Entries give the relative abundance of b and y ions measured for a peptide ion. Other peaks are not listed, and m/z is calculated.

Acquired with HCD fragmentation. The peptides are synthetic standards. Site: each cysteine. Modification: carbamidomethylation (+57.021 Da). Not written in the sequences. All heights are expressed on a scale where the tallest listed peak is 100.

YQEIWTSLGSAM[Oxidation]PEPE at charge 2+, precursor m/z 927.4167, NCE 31
245.113=100 = y2,
471.209=16 = y4,
421.172=15 = b3,
292.129=11 = b2,
534.256=5 = b4,
618.244=4 = y5,
148.060=3 = y1,
720.335=3 = b5,
833.335=3 = y8,
821.383=2 = b6,
1021.499=2 = b8,
908.415=1 = b7,
946.419=1 = y9,
1236.589=1 = b11

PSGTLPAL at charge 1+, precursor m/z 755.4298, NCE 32
300.192=100 = y3,
343.161=95 = b4,
456.245=78 = b5,
242.114=31 = b3,
185.092=24 = b2,
624.335=14 = b7

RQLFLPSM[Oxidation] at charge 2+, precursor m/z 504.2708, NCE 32
658.404=100 = b5,
350.138=62 = y3,
166.053=35 = y1,
545.319=33 = b4,
253.085=26 = y2,
842.488=11 = b7,
398.251=8 = b3,
285.167=2 = b2,
273.163=1 = b4++

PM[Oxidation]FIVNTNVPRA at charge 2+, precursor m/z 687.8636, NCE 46
245.095=100 = b2,
870.479=35 = y8,
343.209=28 = y3,
771.411=23 = y7,
392.164=18 = b3,
983.563=15 = y9,
1130.632=12 = y10,
442.277=11 = y4,
556.320=11 = y5,
657.368=8 = y6

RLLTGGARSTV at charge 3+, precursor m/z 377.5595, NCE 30
383.277=100 = b3,
647.347=95 = y7,
270.192=74 = b2,
590.326=44 = y6,
118.086=24 = y1,
533.304=22 = y5,
462.267=19 = y4,
507.296=19 = b10++,
541.346=14 = b5,
748.395=10 = y8,
413.256=9 = b8++,
598.367=9 = b6,
456.772=7 = b9++,
219.134=3 = y2,
295.666=3 = y6++,
306.166=2 = y3,
324.177=2 = y7++

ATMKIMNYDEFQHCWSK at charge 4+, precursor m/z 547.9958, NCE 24
672.964=100 = y15+++,
706.646=49 = y16+++,
618.759=31 = y9++,
700.290=25 = y10++,
173.092=21 = b2,
879.374=20 = y13++,
757.312=17 = y11++,
629.284=14 = y14+++,
561.245=12 = y8++,
822.832=10 = y12++,
545.312=8 = b5,
790.395=7 = b7,
496.724=5 = y7++,
676.352=5 = b6,
467.196=4 = y10+++,
717.314=4 = y5,
943.422=4 = y14++,
580.255=3 = y4,
147.113=2 = y1,
395.701=2 = b7++,
432.228=2 = b4,
845.372=2 = y6,
234.145=1 = y2,
359.160=1 = y5++,
420.224=1 = y3,
505.210=1 = y11+++

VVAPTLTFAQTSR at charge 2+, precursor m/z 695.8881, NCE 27
561.301=100 = y10++,
596.820=58 = y11++,
1121.595=55 = y10,
199.144=36 = b2,
810.410=34 = y7,
1192.632=26 = y11,
709.363=20 = y6,
270.181=17 = b3,
923.495=17 = y8,
562.294=13 = y5,
1024.542=12 = y9,
363.199=4 = y3,
491.257=4 = y4,
581.366=3 = b6,
262.151=2 = y2